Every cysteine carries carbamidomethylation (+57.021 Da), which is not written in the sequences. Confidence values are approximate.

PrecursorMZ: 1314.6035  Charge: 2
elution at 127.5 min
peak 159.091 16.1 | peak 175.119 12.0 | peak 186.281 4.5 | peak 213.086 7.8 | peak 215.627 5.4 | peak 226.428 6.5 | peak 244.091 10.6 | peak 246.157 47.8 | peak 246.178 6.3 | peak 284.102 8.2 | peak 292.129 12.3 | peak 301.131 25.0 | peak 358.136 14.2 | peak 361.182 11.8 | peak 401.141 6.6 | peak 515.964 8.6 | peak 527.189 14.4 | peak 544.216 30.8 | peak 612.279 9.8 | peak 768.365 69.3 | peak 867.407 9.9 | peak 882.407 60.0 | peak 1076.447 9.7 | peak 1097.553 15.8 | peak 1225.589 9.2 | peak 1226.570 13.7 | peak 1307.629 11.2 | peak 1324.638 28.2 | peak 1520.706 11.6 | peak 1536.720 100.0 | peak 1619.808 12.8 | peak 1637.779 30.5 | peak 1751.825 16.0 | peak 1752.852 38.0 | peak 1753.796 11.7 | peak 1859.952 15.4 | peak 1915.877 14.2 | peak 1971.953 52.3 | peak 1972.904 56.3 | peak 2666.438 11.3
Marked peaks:
- 159.091: Imm-W
- 175.119: y1
- 213.086: int. PD
- 244.091: int. NE
- 246.157: y2
- 284.102: b2-17
- 301.131: b2
- 358.136: int. NNE
- 361.182: y3
- 527.189: b4-17
- 544.216: b4
- 768.365: y6
- 867.407: y15-18^2
- 882.407: y7
- 1225.589: y10
- 1307.629: y11-17
- 1324.638: y11
- 1536.720: y13
- 1637.779: y14
- 1751.825: y15
Peptide candidates:
1. WNNEIGYNTPDVETINPYFDAR | 99%
Calculated monoisotopic mass: 2627.1928 Da
Precursor mass error: -0.2 ppm
Bond coverage: 12 of 21
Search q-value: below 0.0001
Residues whose order the peaks leave open: W1-N2, N3-E4, I5-Y7, P10-D11, E13-I15, P17-F19

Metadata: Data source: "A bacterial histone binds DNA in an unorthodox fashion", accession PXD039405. The sample: organism: Bdellovibrio bacteriovorus; material: cells; extract: whole cell extract; method: Q Exactive, HCD, 120 min gradient. enzyme=trypsin. Precursors were fragmented using HCD.